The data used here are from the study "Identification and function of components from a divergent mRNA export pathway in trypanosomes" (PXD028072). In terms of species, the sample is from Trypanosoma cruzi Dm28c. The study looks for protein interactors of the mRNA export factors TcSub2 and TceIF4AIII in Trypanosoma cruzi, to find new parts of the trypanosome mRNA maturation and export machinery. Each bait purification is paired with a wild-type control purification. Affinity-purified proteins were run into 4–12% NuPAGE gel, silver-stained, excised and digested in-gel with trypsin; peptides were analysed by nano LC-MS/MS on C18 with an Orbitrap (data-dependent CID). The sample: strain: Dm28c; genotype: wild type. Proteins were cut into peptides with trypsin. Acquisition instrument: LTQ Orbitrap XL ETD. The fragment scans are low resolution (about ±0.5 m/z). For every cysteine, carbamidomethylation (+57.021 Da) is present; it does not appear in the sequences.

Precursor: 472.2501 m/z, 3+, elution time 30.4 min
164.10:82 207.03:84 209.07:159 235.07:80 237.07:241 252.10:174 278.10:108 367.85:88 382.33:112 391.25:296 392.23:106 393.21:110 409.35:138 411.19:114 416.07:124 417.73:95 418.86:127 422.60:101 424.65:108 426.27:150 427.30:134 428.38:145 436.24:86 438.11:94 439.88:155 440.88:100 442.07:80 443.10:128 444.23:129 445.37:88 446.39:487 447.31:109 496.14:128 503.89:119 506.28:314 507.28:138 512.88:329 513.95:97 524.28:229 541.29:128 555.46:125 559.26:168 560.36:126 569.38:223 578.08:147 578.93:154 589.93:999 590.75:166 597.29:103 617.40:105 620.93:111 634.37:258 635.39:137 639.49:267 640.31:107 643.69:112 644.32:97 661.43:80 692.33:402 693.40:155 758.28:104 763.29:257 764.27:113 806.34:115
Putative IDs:
1) HVSSLKEQDIMK [99%]
Precursor error: -0.1 ppm
Cleavages seen: 9 of 11
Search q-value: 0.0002
Source protein: Uncharacterized protein (TCDM_02558, V5BLI8)
Measured neutral mass: 1413.728 Da
Residues whose order the peaks leave open: M11-K12
Labelled peaks: 278.10 is y2; 391.25 is y3; 506.28 is y4; 634.37 is y5; 763.29 is y6; 446.39 is y7 2+; 589.93 is y10 2+; 639.49 is y11 2+; 237.07 is b2; 411.19 is b4; 524.28 is b5; 512.88 is b9 2+; 569.38 is b10 2+; 393.21 is b4-H2O; 382.33 is y6 2+ or b7-H2O 2+; 392.23 is y3 isotope; 507.28 is y4 isotope; 635.39 is y5 isotope; 764.27 is y6 isotope